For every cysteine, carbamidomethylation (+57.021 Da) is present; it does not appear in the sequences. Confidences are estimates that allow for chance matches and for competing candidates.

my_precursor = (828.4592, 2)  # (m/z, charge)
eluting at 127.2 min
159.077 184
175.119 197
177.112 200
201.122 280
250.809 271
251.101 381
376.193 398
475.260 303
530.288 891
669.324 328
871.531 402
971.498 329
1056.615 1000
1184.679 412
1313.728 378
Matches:
* SALAEQGQALLVVSGGR (99%)
PTMs: none | Organism: Pseudomonas aeruginosa | Neutral mass: 1654.904 Da
What each peak is:
1056.615: y11
1184.679: y12
871.531: y9
376.193: y4
1313.728: y13
475.260: y5
175.119: y1
159.077: b2

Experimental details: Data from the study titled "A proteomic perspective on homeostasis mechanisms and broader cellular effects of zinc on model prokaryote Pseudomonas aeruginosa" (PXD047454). In terms of species, the sample is from Pseudomonas aeruginosa PAO1. Sample details: material: cells; medium: M9 minimal medium; time: 16 h (mid-log phase). Proteins were cut into peptides with trypsin. The measurements were made on Q Exactive.